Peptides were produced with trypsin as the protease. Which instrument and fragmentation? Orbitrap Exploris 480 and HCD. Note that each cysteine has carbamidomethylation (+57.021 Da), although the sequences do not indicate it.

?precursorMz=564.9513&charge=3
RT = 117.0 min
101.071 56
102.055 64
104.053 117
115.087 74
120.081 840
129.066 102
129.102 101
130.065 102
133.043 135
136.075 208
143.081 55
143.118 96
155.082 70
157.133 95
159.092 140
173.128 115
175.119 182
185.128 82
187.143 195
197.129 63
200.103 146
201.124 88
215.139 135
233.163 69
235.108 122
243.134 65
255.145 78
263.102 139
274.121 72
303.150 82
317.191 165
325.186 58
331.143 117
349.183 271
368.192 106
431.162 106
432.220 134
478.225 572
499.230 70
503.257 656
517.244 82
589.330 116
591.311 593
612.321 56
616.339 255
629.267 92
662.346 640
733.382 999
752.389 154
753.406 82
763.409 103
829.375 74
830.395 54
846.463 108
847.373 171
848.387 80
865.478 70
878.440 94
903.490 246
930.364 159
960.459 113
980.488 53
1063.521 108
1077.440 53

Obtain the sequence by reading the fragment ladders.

A neutral mass of 1691.832 Da follows from the precursor at m/z 564.9513 with charge 3+.

From a start of water plus a proton (19.018), the y ions read from the C-terminal end:
y1 175.119: +156.101 = R
y3 349.183: +174.064 = perhaps S + S
y4 478.225: +129.042 = E
y5 591.311: +113.086 = L/I
y6 662.346: +71.035 = A
y7 733.382: +71.036 = A
y8 846.463: +113.081 = L/I
y9 903.490: +57.027 = G
y10 1063.521: +160.031 = C(+57.02)
Intact peptide (MH+) less the final y ion: 629.32 = a gap, left open

We read the b series from the N-terminus, starting from a proton (1.007):
b? 129.066: +128.059 = possibly Q, or A + G (order not shown)
b? 200.103: +71.037 = A
b? 331.143: +131.040 = M
b? 517.244: +186.101 = possibly S + V (order not shown)
b? 847.373: +330.129 = a gap, left open
b? 960.459: +113.086 = L/I

Joining the ladders at b 517.244 and y 1063.521: 113.08 = L/I

What the steps support is [gap 128.059]AM[gap 186.101]LCGLAALE[gap 174.064]R; they leave the rest open. L stands for leucine or isoleucine, which have the same mass.

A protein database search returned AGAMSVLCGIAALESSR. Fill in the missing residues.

128.059 = AG (calculated 128.059)
186.101 = SV (calculated 186.100)
174.064 = SS (calculated 174.064)
Calculated mass 1691.833 Da; observed 1691.832 Da.

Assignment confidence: almost certain
Peak assignments:
101.071	a2
102.055	Imm-E
104.053	Imm-M
115.087	int. AA-CO
129.066	b2
133.043	Imm-C(cam)
143.081	int. AA
157.133	int. IA-CO
175.119	y1
185.128	int. IA
200.103	b3
215.139	int. LE-CO
243.134	int. LE
274.121	int. LC
303.150	a4
331.143	b4
349.183	y3
478.225	y4
499.230	b6-H2O
517.244	b6
591.311	y5
612.321	b7-H2O
662.346	y6
733.382	y7
829.375	b9-H2O
846.463	y8
847.373	b9
903.490	y9
960.459	b10
1063.521	y10
Likely co-fragmented peptide: M[+15.9949]PDAPTWDFIADAAR/3 at m/z 564.93, with y3 317.191, b4 431.162, y4 432.220, y5 503.257, y6 616.339, y7 763.409, y8 878.440, b8 930.364, b9 1077.440